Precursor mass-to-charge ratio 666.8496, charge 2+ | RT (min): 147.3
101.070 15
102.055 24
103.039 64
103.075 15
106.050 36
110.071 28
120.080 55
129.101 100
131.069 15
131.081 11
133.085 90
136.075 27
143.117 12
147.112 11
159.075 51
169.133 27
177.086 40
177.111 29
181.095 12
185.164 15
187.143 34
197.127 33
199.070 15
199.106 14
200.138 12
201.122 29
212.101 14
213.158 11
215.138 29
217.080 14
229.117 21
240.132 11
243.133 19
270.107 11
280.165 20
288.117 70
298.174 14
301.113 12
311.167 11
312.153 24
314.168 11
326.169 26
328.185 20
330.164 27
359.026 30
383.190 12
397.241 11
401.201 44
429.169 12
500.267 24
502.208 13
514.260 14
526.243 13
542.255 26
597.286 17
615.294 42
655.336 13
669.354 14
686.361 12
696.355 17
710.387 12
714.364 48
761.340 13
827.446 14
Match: TGEIVDVIDTIAS
Assignment confidence: 99%
Mods: none | Formula: C57H97N13O23 | Precursor mass error: +2.0 ppm | Matched intensity: 34% | Cleavages seen: 9 of 12 | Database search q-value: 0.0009 | Organism: Bacillus subtilis | Precursor neutral mass: 1331.685 Da
Peak labels: 102.055 immonium E; 106.050 y1; 131.081 a2; 159.075 b2; 177.086 y2; 270.107 b3-H2O; 288.117 b3; 312.153 int. IDT-H2O; 314.168 int. VDV; 328.185 int. IVD; 330.164 int. IDT; 383.190 b4-H2O; 401.201 b4; 500.267 b5; 597.286 b6-H2O; 615.294 b6; 696.355 b7-H2O; 714.364 b7; 827.446 b8

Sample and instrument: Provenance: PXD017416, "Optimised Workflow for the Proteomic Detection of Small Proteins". This one is from Bacillus subtilis subsp. subtilis str. 168. Experimental condition: strain: 168 trp+; material: cells (intracellular proteins); extract: Lys-C digest; method: Q Exactive, HCD. Fragmentation was carried out by HCD.